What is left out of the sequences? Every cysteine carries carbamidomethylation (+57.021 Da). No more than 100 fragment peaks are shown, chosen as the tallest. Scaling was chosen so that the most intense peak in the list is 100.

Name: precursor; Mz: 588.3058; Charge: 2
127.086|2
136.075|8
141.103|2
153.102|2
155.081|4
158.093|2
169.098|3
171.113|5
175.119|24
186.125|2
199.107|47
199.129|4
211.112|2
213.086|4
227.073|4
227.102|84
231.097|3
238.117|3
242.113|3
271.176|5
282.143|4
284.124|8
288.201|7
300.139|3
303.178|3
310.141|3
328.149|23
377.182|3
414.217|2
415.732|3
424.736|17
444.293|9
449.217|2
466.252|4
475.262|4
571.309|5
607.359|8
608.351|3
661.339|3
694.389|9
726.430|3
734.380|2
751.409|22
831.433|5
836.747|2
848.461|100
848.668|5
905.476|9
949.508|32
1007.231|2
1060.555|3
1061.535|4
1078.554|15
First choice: PETPGSYGVLR (confidence 0.99)
Mods: none
Formula: C52H82N14O17
Calculated mass: 1174.5982 Da
Mass error: -1.0 ppm
Bond coverage: 9 of 10
Species: Cupriavidus metallidurans
Measured neutral mass: 1174.597 Da
Peptide ends: one end was not made by the enzyme
Residues whose order the peaks leave open: G8-V9
Assignments: PG-CO internal 127.086; imm Y 136.075; PG internal 155.081; y1-NH3 158.093; y1 175.119; a2 199.107; ET-H2O internal 213.086; b2 227.102; ET internal 231.097; PGS internal 242.113; y2-NH3 271.176; y2 288.201; b3-H2O 310.141; b3 328.149; y8-H2O 2+ 415.732; y8 2+ 424.736; y4 444.293; y9-H2O 2+ 466.252; y9 2+ 475.262; y5 607.359; y6 694.389; y7-NH3 734.380; y7 751.409; y8-NH3 831.433; y8 848.461; y9 949.508; y10-NH3 1061.535; y10 1078.554

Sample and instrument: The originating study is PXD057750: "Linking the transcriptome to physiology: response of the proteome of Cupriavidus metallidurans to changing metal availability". Species: Cupriavidus metallidurans CH34. Sample conditions: medium: Tris-buffered mineral salt medium with sodium gluconate. Enzyme used for proteolysis: trypsin. Instrument: Orbitrap Exploris 480, HCD.